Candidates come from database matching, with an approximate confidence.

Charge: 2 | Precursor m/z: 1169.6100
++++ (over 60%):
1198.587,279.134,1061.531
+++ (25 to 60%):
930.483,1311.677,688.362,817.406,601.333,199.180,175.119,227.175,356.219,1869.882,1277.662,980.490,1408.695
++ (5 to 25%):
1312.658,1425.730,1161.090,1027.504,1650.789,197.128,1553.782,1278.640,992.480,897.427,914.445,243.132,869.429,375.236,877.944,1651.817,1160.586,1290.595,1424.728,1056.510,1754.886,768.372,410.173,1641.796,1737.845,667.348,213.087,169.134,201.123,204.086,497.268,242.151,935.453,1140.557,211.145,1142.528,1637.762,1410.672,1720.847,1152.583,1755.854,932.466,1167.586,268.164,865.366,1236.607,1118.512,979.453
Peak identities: y1 175.119, a2 199.180, internal SL 201.123, b2 227.175, internal LE 243.132, b3 356.219, y3 375.236, y5 601.333, y6 688.362, b7-NH3 768.372, y7 817.406, b15²⁺ 869.429, y15²⁺ 877.944, b8-NH3 897.427, b8 914.445, y8 930.483, y16²⁺ 935.453, y18²⁺ 1056.510, y9 1061.531, prec-H2O²⁺ 1160.586, prec-NH3²⁺ 1161.090, y10 1198.587, b11 1277.662, y11 1311.677, b12 1408.695, y13 1553.782, b15-NH3 1720.847, b15 1737.845, y15 1754.886, y16 1869.882
Matches: {"LLEIDNSELLHMLESPESLR": "99%"}
Mods: none
Theoretical neutral mass: 2337.1886 Da
Mass error: +7.2 ppm
Precursor neutral mass: 2337.205 Da
Order taken from the database: N6-S7, P16-E17, S18-L19

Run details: The sample was taken from Homo sapiens. Sample details: strain: OVISE; material: cultured cells; genotype: ARID1A mutant with tet-inducible wild-type ARID1A; treatment: vehicle (DMSO); time: 96 h; medium: RPMI 1640 with 10% fetal calf serum. Ions fragmented via HCD.